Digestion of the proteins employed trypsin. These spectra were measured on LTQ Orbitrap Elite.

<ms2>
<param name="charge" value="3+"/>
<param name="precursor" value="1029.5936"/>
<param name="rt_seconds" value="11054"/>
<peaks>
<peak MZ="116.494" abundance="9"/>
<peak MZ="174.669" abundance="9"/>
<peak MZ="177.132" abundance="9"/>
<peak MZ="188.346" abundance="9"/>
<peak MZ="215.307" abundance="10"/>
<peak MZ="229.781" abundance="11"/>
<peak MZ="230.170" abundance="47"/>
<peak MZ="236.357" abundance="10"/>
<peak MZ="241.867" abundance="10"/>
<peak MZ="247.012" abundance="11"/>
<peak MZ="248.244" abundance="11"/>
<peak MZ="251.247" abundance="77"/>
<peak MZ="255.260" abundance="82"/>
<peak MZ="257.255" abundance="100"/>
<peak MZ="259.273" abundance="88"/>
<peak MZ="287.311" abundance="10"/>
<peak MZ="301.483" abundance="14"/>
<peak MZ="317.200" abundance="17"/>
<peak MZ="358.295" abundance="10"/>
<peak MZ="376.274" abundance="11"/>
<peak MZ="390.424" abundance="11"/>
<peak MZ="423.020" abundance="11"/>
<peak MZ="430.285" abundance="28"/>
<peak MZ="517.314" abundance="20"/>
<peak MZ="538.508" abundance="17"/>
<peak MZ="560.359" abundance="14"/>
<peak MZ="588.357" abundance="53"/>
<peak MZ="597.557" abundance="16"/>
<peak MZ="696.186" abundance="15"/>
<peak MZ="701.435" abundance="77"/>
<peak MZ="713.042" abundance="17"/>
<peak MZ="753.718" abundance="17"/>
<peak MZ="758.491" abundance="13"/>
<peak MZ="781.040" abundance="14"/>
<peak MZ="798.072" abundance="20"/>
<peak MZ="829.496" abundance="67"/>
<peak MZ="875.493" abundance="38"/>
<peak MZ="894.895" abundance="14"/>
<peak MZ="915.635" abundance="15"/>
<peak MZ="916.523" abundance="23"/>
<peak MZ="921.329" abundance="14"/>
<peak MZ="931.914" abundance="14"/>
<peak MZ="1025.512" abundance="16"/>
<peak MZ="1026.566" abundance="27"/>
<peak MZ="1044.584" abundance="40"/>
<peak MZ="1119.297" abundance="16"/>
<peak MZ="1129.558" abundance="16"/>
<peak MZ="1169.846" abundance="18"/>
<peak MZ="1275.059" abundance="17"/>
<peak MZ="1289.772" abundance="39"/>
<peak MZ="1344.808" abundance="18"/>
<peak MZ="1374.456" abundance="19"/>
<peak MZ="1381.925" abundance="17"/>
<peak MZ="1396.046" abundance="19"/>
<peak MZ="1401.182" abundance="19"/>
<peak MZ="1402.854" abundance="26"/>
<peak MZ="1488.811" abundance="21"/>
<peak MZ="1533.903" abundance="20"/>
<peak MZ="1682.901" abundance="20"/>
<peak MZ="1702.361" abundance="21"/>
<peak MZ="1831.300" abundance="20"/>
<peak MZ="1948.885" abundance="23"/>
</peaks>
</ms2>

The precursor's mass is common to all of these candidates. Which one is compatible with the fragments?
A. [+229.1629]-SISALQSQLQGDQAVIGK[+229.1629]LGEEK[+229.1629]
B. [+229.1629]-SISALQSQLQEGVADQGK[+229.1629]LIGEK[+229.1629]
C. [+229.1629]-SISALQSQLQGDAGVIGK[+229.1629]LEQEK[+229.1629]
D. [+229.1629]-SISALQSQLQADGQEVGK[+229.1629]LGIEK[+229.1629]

C - [+229.1629]-SISALQSQLQGDAGVIGK[+229.1629]LEQEK[+229.1629]. Ion matches (b and y): 9 for A, 9 for B, 12 for C and 9 for D.

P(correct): 0.99
Fragment matches: 230.17 whole tag | 317.20 b1 | 376.27 y1 | 430.29 b2 | 517.31 b3 | 560.36 a4 | 588.36 b4 | 701.44 b5 | 829.50 b6 | 875.49 y5 | 916.52 b7 | 1026.57 b8-H2O | 1044.58 b8 | 1289.77 y7 | 1402.85 y8